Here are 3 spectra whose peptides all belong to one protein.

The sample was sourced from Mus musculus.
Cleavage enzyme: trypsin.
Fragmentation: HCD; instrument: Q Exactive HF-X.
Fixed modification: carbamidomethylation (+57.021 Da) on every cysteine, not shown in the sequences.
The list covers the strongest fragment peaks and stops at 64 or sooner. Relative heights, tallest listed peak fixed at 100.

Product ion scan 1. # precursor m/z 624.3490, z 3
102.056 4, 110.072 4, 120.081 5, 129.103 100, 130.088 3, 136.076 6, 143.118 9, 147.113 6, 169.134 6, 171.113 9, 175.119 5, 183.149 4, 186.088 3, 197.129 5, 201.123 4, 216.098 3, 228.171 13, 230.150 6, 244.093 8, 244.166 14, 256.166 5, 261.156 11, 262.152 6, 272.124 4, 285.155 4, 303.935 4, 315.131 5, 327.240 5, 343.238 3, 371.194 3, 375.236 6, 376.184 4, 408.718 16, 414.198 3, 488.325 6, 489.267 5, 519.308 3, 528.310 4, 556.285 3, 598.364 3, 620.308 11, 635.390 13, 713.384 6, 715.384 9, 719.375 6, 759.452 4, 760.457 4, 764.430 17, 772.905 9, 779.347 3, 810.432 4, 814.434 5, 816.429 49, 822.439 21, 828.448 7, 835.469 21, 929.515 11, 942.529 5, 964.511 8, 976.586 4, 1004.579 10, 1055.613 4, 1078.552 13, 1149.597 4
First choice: VKVN[Deamidated]GVDTKLPVMLDGGK [confident]
Labelled peaks: 129.10 [y1-H2O], 130.09 [y1-NH3], 147.11 [y1], 228.17 [b2], 261.16 [y3], 272.12 [int VN[Deamidated]G], 327.24 [b3], 371.19 [int VN[Deamidated]GV], 376.18 [y4], 408.72 [y8++], 489.27 [y5], 519.31 [b10-H2O++], 528.31 [b10++], 556.29 [int PVMLD], 620.31 [y6], 713.38 [b7], 715.38 [y14++], 719.38 [y7], 772.91 [y15++], 814.43 [b8], 816.43 [y8], 822.44 [y16++], 929.52 [y9], 942.53 [b9], 1055.61 [b10]

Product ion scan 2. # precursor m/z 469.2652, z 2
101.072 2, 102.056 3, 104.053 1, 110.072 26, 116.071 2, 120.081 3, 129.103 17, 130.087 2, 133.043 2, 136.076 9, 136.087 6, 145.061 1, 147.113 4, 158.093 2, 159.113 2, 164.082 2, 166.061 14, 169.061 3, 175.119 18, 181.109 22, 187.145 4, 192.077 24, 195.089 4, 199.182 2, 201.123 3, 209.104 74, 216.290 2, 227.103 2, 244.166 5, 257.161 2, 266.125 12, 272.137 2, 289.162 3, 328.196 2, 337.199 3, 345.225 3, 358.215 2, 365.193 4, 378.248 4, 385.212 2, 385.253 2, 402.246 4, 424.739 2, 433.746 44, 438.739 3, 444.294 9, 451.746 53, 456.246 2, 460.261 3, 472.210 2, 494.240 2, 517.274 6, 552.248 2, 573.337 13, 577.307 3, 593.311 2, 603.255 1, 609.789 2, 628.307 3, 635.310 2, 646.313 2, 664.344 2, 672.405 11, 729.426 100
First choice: AHGVEVAVR [confident]
Labelled peaks: 102.06 [imm(E)], 110.07 [imm(H)], 158.09 [y1-NH3], 175.12 [y1], 181.11 [a2], 195.09 [int HG], 209.10 [b2], 257.16 [y2-NH3], 266.13 [b3], 328.20 [y3-NH3], 337.20 [a4], 345.23 [y3], 365.19 [b4], 385.21 [int GVEV], 424.74 [y8-H2O++], 433.75 [y8++], 444.29 [y4], 460.26 [precursor-H2O++], 494.24 [b5], 573.34 [y5], 593.31 [b6], 664.34 [b7], 672.41 [y6], 729.43 [y7]

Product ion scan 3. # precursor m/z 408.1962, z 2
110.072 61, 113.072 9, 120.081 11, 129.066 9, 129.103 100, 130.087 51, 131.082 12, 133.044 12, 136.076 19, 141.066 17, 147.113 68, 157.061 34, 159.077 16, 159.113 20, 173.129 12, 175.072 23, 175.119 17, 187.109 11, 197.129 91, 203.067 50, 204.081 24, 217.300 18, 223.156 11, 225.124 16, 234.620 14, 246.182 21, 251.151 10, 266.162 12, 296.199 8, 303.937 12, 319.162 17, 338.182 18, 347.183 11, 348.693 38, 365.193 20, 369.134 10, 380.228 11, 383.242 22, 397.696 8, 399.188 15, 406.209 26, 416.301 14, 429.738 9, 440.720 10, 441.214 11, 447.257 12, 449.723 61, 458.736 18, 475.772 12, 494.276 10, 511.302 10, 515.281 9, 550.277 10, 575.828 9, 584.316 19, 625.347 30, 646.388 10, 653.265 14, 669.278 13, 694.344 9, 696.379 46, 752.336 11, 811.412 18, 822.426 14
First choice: CAHKGDK [probable]
Labelled peaks: 110.07 [imm(H)], 129.10 [y1-H2O], 130.09 [y1-NH3], 133.04 [a1], 147.11 [y1], 204.08 [a2], 319.16 [y3], 369.13 [b3], 399.19 [precursor-H2O++], 447.26 [y4], 584.32 [y5], 669.28 [b6]

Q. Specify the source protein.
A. Mucin-2 (Fcgbp, E9Q9C6).